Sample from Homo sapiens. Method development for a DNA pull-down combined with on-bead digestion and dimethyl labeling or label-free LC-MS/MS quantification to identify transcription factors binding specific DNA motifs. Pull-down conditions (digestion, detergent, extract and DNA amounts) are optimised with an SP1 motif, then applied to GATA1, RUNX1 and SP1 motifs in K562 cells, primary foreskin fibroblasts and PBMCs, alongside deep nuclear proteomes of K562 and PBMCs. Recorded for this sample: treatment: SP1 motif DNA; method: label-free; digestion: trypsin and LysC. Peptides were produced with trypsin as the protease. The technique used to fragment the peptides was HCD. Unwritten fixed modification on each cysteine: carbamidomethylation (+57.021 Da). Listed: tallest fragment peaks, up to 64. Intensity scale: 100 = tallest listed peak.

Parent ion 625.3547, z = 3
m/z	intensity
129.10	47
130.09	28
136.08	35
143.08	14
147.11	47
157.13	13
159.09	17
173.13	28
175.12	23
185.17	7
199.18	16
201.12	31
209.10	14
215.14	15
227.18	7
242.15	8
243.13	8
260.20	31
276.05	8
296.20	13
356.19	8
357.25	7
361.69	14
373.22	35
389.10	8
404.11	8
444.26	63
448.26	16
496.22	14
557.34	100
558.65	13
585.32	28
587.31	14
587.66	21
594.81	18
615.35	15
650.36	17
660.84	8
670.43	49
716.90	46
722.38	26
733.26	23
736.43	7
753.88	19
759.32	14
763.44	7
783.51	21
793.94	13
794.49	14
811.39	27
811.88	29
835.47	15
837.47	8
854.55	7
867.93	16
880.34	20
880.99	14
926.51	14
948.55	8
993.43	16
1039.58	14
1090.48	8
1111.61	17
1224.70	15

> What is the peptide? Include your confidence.
ISLQHALYLLHHGMLK 99%

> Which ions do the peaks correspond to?
129.10 = y1-H2O+, 130.09 = y1-NH3+, 136.08 = immonium Y, 147.11 = y1+, 173.13 = a2+, 201.12 = b2+, 260.20 = y2+, 296.20 = b3-H2O+, 361.69 = y6++, 373.22 = b7-H2O++, 448.26 = y4+, 558.65 = y14+++, 585.32 = y5+, 587.66 = y15+++, 650.36 = b6+, 716.90 = y12++, 722.38 = y6+, 763.44 = b7+, 835.47 = y7+, 837.47 = y14++, 880.99 = y15++, 926.51 = b8+, 948.55 = y8+, 1111.61 = y9+, 1224.70 = y10+